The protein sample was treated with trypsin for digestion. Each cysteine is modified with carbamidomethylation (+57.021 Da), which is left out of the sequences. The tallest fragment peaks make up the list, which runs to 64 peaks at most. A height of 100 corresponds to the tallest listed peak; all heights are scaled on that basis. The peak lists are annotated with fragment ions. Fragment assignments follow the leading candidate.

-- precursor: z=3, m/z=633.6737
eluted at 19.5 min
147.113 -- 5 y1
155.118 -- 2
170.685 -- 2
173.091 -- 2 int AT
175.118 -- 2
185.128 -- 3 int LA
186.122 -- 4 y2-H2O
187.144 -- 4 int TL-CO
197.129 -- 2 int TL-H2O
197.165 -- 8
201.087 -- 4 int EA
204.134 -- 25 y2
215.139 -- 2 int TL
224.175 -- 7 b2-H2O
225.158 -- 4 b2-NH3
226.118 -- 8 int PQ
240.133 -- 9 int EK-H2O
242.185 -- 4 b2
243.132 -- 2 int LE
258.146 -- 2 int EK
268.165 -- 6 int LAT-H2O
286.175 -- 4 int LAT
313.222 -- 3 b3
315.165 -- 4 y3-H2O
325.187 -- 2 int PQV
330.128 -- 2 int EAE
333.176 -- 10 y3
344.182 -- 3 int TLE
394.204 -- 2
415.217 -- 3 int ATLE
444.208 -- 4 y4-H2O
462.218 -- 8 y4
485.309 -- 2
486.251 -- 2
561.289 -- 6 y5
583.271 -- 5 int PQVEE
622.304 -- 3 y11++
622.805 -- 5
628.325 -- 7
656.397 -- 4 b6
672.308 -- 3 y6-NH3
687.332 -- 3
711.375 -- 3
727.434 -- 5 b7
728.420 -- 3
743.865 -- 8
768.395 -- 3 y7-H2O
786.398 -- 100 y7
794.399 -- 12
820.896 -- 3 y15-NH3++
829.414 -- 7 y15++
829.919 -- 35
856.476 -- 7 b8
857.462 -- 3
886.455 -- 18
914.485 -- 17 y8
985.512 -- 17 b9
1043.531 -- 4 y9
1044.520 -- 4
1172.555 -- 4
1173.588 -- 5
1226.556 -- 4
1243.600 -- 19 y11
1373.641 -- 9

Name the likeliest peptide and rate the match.
  KLATLEAEEKPQVEEGK	very high

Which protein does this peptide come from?
Tetratricopeptide SHNi-TPR domain-containing protein (SMACR_07816, A0A8S8ZRA2), residues 216 to 232.

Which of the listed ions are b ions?
b2, b3, b6, b7, b8 and b9.

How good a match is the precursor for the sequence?
Calculated m/z 633.6738 implies an error of -0.2 ppm.